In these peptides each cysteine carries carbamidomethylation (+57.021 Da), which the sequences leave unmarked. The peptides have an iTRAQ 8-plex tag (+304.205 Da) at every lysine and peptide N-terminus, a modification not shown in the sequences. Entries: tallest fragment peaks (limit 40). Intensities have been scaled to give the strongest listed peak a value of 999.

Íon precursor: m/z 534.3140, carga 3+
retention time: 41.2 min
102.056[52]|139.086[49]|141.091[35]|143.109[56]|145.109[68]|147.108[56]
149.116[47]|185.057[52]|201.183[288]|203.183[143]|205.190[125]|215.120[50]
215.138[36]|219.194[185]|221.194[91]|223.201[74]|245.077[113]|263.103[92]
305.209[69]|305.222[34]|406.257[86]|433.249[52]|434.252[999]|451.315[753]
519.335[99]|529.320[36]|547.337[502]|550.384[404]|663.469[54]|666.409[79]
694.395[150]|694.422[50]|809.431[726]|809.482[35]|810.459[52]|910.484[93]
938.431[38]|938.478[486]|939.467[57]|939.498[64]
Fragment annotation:
451.315 → y1
550.384 → y2
663.469 → y3
434.252 → b1
547.337 → b2
694.395 → b3
809.431 → b4
938.478 → b5
529.320 → b2-H2O
406.257 → a1
519.335 → a2
666.409 → a3
910.484 → a5
245.077 → int. DE
263.103 → int. FD
102.056 → immonium E
305.209 → tag ion
Proposed peptides:
- ELFDELVK 99%
Monoisotopic mass: 1599.9333 Da
Precursor mass error: -8.2 ppm
Cleavages seen: 7 of 7
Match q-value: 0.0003
From protein: Adenosine kinase (ADK, A0ABI8A0C3)
Position in protein: 93-100
Species: Felis catus
Order not shown by the fragments: none

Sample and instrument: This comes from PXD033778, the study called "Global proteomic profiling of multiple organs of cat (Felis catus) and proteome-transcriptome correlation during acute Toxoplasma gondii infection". Organism: Felis catus. Cats were orally infected with Toxoplasma gondii PRU cysts or given PBS, and six organs were harvested on day 7 post-infection. iTRAQ 8-plex proteomics compared infected and control cats in each organ. Recorded for this sample: time: 7 days post-infection. The peptides result from digestion with trypsin. Analysis was carried out on TripleTOF 5600.